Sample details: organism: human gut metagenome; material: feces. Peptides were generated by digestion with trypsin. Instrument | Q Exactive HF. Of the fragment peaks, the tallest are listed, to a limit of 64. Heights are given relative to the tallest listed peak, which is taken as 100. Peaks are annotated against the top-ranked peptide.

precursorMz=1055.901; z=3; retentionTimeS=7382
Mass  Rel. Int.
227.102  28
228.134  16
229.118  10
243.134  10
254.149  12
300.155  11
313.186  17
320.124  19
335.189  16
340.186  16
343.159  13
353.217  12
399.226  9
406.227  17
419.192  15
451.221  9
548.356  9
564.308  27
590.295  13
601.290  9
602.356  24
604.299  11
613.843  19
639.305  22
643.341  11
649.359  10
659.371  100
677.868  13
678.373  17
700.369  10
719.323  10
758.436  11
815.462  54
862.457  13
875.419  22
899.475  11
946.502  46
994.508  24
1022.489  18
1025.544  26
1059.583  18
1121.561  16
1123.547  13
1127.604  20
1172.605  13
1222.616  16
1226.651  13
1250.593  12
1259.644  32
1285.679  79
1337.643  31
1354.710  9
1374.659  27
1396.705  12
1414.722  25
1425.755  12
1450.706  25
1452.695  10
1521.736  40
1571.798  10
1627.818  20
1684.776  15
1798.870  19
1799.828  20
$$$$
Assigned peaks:
335.189: y3 +STK
406.227: y4 +A
602.356: y6 +PV
659.371: y7 +G
758.436: y8 +V
815.462: y9 +G
946.502: y10 +M
1059.583: y11 +I
1285.679: y13 +PE
643.341: y13(2+)
1414.722: y14 +E
1627.818: y17 +GGV
243.134: b2 +EL
300.155: b3 +G
399.226: b4 +V
1127.604: b10
564.308: b10(2+)
613.843: b11(2+) +V
649.359: b12(2+) +A
677.868: b13(2+) +G
1425.755: b14 +A
1396.705: y14-H2O
862.457: y18-NH3(2+)
227.102: internal-EP
228.134: internal-VAG
229.118: internal-VE
254.149: internal-VGP
313.186: internal-AGAL
320.124: internal-TW[Dioxidation]
340.186: internal-PEI
343.159: internal-GGVE
353.217: internal-VGPV
419.192: internal-TW[Dioxidation]V
700.369: internal-PLATW[Dioxidation]V
678.373: b13(2+) 13C
Leading candidate: ELGVKPLATW[Dioxidation]VAGALGGVEPEIMGVGPVASTK
Estimated probability: 0.80
Competing matches: none